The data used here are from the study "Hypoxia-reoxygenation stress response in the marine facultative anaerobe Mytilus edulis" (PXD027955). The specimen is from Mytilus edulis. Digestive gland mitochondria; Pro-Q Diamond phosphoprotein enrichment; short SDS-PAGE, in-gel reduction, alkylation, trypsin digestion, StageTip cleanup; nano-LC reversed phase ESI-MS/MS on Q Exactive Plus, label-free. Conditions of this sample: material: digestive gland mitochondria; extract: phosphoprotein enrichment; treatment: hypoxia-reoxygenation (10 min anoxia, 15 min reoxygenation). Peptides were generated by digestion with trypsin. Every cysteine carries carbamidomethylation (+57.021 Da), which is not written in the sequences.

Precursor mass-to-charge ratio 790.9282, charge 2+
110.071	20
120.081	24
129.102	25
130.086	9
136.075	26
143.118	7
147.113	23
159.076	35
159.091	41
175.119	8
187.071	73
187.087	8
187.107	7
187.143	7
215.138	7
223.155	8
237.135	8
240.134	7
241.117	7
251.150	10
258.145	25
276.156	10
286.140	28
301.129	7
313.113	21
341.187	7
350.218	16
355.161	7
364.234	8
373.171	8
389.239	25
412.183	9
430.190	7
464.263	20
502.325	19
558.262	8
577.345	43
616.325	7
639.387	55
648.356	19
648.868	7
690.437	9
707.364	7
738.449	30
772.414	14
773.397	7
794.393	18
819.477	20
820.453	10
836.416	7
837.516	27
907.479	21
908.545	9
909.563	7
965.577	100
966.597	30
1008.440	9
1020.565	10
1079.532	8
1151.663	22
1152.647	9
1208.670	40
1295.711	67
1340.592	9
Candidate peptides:
  DAVSGWGAVVHIIEK	0.99
Molecular formula: C72H113N19O21
Monoisotopic mass: 1579.8358 Da
Backbone bonds with an ion: 13 of 14
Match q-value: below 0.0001
Residues whose order the peaks leave open: D1-A2
Ions assigned:
110.071	20 <imm(H)>
120.081	24 <unknown>
129.102	25 <y1-H2O>
130.086	9 <y1-NH3>
136.075	26 <unknown>
143.118	7 <unknown>
147.113	23 <y1>
159.076	35 <a2>
159.091	41 <imm(W)>
175.119	8 <unknown>
187.071	73 <b2>
187.087	8 <unknown>
187.107	7 <int VS>
187.143	7 <unknown>
215.138	7 <unknown>
223.155	8 <int HI-CO>
237.135	8 <int VH>
240.134	7 <unknown>
241.117	7 <unknown>
251.150	10 <int HI>
258.145	25 <a3>
276.156	10 <y2>
286.140	28 <b3>
301.129	7 <int GWG>
313.113	21 <unknown>
341.187	7 <unknown>
350.218	16 <int VHI>
355.161	7 <b4-H2O>
364.234	8 <int HII>
373.171	8 <b4>
389.239	25 <y3>
412.183	9 <b5-H2O>
430.190	7 <b5>
464.263	20 <unknown>
502.325	19 <y4>
558.262	8 <unknown>
577.345	43 <unknown>
616.325	7 <unknown>
639.387	55 <y5>
648.356	19 <y12++>
648.868	7 <unknown>
690.437	9 <unknown>
707.364	7 <unknown>
738.449	30 <y6>
772.414	14 <unknown>
773.397	7 <unknown>
794.393	18 <unknown>
819.477	20 <unknown>
820.453	10 <unknown>
836.416	7 <unknown>
837.516	27 <y7>
907.479	21 <unknown>
908.545	9 <y8>
909.563	7 <unknown>
965.577	100 <y9>
966.597	30 <unknown>
1008.440	9 <unknown>
1020.565	10 <unknown>
1079.532	8 <b11>
1151.663	22 <y10>
1152.647	9 <unknown>
1208.670	40 <y11>
1295.711	67 <y12>
1340.592	9 <unknown>